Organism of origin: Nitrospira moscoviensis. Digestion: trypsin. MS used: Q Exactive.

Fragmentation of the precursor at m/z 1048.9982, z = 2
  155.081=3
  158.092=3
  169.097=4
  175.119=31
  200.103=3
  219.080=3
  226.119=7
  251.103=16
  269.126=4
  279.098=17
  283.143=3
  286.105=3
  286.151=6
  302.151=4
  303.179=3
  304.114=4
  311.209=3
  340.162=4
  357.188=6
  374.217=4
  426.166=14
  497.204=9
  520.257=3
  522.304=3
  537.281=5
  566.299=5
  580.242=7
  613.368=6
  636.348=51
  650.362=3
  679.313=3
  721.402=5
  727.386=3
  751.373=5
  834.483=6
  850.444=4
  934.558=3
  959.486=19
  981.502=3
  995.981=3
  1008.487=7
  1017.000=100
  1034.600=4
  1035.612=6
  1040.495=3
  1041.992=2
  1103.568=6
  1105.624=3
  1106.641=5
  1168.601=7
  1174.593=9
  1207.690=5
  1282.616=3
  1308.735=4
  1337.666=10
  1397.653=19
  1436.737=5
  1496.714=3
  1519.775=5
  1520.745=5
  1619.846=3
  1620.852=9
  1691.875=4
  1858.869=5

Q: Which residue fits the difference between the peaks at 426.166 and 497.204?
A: The gap amounts to 71.038; the matching residue is alanine (A) at residue mass 71.037.

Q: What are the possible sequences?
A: {"DYFAM[Oxidation]VYANRVDVYAQR": "99%"}

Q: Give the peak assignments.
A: y1-NH3 = 158.09; y1 = 175.12; internal AQ = 200.10; internal AM[Oxidation] = 219.08; a2 = 251.10; b2 = 279.10; y2-NH3 = 286.15; y2 = 303.18; y3-NH3 = 357.19; y3 = 374.22; b3 = 426.17; b4 = 497.20; y4-NH3 = 520.26; y4 = 537.28; b5-CH4SO = 580.24; y5 = 636.35; b6-CH4SO = 679.31; y12++ = 727.39; y6 = 751.37; y7 = 850.44; precursor-CH4SO++ = 1017.00; precursor-NH3++ = 1040.50; y9-NH3 = 1103.57; y10-NH3 = 1174.59; y11-NH3 = 1337.67; b12-CH4SO = 1397.65; y12-NH3 = 1436.74; b13-CH4SO = 1496.71; b16-CH4SO = 1858.87

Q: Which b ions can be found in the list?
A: b2, b3 and b4.

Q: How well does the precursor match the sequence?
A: The calculated value is m/z 1048.9966, and the resulting error is +1.6 ppm.

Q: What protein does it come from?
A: Putative Nitrite oxidoreductase, alpha subunit (NITMOv2_4534, A0A0K2GIY8), residues 756 to 772 (not unique: other genes encoding it, 1).

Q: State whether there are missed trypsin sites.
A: After R10; 1 in total.